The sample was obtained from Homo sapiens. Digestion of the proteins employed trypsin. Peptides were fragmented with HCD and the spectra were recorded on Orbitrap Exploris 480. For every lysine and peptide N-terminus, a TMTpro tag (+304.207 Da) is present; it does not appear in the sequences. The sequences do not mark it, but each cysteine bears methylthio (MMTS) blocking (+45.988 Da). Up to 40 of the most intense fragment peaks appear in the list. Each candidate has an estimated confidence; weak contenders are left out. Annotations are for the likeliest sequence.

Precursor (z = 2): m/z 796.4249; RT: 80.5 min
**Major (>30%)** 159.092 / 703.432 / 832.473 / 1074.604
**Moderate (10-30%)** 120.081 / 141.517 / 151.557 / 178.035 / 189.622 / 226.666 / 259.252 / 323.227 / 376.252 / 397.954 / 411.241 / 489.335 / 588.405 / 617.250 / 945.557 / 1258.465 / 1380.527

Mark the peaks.
mz,ion
159.09,Imm-W
832.47,b5
1074.60,b7
703.43,b4
588.41,b3
489.34,b2
376.25,b1
945.56,b6

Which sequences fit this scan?
ALVDELEWEIA
Confidence in the match: 99%
Alternative assignments: none found

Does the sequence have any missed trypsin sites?
None.

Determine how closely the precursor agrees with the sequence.
Calc. m/z 796.4306, error -7.1 ppm.